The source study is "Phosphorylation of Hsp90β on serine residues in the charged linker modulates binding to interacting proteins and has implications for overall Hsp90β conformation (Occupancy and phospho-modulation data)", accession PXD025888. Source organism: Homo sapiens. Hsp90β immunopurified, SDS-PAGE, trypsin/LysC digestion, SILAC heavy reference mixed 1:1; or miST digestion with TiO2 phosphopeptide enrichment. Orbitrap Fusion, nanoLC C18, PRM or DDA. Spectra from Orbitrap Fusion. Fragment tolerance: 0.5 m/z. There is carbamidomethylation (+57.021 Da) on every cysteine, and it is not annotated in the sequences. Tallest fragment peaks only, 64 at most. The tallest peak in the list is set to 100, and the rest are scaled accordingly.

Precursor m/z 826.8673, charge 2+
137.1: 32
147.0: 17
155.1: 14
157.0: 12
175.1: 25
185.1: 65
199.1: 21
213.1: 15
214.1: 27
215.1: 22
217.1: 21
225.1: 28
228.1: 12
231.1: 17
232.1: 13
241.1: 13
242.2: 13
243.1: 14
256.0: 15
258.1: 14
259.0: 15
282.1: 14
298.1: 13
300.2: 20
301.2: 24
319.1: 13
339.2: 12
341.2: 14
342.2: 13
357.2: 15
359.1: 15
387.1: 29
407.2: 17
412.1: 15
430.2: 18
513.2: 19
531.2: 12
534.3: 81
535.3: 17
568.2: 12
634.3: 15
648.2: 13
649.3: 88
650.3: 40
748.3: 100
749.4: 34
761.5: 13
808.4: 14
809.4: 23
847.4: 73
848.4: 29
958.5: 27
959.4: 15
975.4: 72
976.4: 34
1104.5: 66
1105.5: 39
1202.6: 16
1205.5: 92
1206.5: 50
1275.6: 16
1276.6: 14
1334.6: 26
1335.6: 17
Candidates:
#1 SSGSETEQVVDFSDR[+10.0083] - firm
Molecular formula: C60[13C]6H103N15[15N]4O30; Monoisotopic mass: 1651.7201 Da; Matched intensity: 68%
Fragment assignments: a2 = 147.0, b2-H2O = 157.0, b2 = 175.1, y1 = 185.1, b3-H2O = 214.1, b3 = 232.1, y2-H2O = 282.1, y2 = 300.2, b4-H2O = 301.2, b4 = 319.1, y3 = 387.1, b5-H2O = 430.2, b6-H2O = 531.2, y4 = 534.3, y4 isotope = 535.3, y5 = 649.3, y5 isotope = 650.3, y6 = 748.3, y6 isotope = 749.4, y7 = 847.4, y7 isotope = 848.4, y8-NH3 = 958.5, y8-NH3 isotope = 959.4, y8 = 975.4, y8 isotope = 976.4, y9 = 1104.5, y9 isotope = 1105.5, y10 = 1205.5, y10 isotope = 1206.5, y11 = 1334.6